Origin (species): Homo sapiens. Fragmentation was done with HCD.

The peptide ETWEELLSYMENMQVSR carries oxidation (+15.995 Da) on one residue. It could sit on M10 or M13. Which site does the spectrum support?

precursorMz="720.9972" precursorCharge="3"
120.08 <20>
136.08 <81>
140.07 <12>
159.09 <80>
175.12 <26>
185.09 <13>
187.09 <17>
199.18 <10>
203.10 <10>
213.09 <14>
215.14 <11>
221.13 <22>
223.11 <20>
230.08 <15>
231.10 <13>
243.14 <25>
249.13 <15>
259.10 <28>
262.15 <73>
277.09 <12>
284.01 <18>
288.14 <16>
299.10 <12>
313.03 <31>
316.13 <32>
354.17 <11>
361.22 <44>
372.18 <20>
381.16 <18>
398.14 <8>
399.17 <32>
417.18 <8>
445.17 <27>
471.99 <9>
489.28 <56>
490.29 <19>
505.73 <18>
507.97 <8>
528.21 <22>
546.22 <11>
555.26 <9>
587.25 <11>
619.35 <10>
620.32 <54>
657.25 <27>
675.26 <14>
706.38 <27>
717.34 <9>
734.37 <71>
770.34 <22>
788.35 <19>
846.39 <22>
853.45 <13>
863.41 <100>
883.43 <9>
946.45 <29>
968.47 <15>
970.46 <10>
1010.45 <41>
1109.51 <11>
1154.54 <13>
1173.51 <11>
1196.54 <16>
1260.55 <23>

The position is M10, as in ETWEELLSYM(+15.99)ENMQVSR. Localization to M10 is in line with y5 at 620.32, y6 at 734.37 and y7 at 863.41; localization to M13 is not.

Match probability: 99%
Fragment annotation:
863.41	y7
136.08	imm. Y
159.09	imm. W
262.15	y2
734.37	y6
489.28	y4
620.32	y5
361.22	y3
1010.45	y8
399.17	b3-18
316.13	internal WE
946.45	y8-64
259.10	internal EE
445.17	internal WEE
657.25	b5-18
175.12	y1
243.14	internal EL
1260.55	y10
528.21	b4-18
770.34	b6-18
846.39	y7-17
372.18	internal EEL
788.35	b6
505.73	y8^2+
288.14	internal TW
213.09	b2-18
675.26	b5
231.10	b2
277.09	internal M(+15.99)E
546.22	b4
215.14	internal EL-28
587.25	y9^2+
1173.51	y9
1109.51	y9-64
354.17	internal EEL-18
970.46	b8-18
203.10	a2
717.34	y6-17
555.26	y9-64^2+
883.43	b7-18
417.18	b3